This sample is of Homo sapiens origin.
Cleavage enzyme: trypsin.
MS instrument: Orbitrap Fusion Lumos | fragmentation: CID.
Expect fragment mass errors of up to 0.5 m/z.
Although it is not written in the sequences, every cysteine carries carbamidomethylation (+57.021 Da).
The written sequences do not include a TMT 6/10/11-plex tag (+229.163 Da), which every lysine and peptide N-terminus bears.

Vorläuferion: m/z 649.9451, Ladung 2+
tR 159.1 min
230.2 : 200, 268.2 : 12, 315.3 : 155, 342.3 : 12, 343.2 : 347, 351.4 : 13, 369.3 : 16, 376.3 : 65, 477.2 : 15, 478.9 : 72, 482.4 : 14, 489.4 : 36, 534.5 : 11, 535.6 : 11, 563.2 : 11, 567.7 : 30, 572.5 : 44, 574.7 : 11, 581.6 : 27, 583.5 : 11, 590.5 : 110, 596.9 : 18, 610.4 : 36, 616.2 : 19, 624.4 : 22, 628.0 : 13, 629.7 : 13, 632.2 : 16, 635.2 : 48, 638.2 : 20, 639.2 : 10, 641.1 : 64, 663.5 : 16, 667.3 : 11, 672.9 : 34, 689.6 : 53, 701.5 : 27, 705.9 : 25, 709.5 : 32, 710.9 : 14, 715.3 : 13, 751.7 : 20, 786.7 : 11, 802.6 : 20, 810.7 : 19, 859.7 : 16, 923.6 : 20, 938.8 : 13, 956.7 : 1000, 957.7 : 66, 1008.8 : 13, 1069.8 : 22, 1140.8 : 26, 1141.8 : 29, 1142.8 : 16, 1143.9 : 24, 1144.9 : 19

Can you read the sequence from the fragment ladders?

Precursor (2+) at m/z 649.9451: neutral mass 1297.876 Da.

y ladder, starting at 19.018 for water plus a proton, read from the C-terminus:
y1 376.3: +357.3 = K(+229.16)
y2 489.4: +113.1 = L/I
y3 590.5: +101.1 = T
y4 689.6: +99.1 = V
y? 956.7: +267.1 = residues not identified by this step
Difference between MH+ and the last y ion: 342.2 = L/I with the terminal +229.16

The b-ion series, read from the N-terminus, with a start of 1.007 (one proton):
b1 343.2: +342.2 = L/I with the terminal +229.16
b? 610.4: +267.2 = residues not identified by this step
b? 709.5: +99.1 = V
b? 923.6: +214.1 = maybe D + V, or L/I + T; order not shown
Whole peptide (MH+, less water) minus the last b ion: 357.3 = K(+229.16)

Sequence with mass gaps: L[gap 267.2]VTLK. I and L are not distinguished.

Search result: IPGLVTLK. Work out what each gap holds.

The gap of 267.2 is PGL, calculated 267.158.
Peptide mass: 1297.874 Da (calculated).

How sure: near certain, 99%
Marked peaks:
315.3: a1
343.2: b1
376.3: y1
478.9: y7^2+
489.4: y2
572.5: y3-18
590.5: y3
610.4: b4
641.1: p-18^2+
689.6: y4
709.5: b5
923.6: b7
956.7: y7
957.7: y7 M+1